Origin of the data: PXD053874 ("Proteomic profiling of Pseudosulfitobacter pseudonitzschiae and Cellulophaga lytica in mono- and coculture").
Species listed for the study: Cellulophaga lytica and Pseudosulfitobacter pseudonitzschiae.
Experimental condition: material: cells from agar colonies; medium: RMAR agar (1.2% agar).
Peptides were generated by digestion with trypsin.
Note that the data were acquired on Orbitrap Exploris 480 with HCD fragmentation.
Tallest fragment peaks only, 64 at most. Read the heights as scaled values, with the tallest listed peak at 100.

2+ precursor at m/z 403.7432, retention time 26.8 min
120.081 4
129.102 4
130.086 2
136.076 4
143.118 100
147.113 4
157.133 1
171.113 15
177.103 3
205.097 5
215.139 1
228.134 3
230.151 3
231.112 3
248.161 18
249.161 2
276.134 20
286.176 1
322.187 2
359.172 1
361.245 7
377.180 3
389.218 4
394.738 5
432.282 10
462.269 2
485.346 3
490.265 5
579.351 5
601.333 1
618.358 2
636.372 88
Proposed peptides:
1. GIGFAITK [0.99]
Theoretical neutral mass: 805.4698 Da | Cleavages seen: 6 of 7 | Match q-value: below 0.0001 | Protein: Short-chain dehydrogenase/reductase SDR (Celly_3168, F0REH0) | Position in protein: 12-19 | Organism: Cellulophaga lytica | Order not shown by the fragments: G1-I2
Peak labels:
120.081 4 imm. F
129.102 4 y1-H2O
130.086 2 y1-NH3
136.076 4 n/a
143.118 100 a2
147.113 4 y1
157.133 1 n/a
171.113 15 b2
177.103 3 internal-GF-CO
205.097 5 internal-GF
215.139 1 internal-IT
228.134 3 b3
230.151 3 y2-H2O
231.112 3 n/a
248.161 18 y2
249.161 2 n/a
276.134 20 internal-GFA
286.176 1 internal-AIT
322.187 2 n/a
359.172 1 n/a
361.245 7 y3
377.180 3 n/a
389.218 4 internal-IGFA
394.738 5 parent-H2O²⁺
432.282 10 y4
462.269 2 n/a
485.346 3 n/a
490.265 5 n/a
579.351 5 y5
601.333 1 n/a
618.358 2 y6-H2O
636.372 88 y6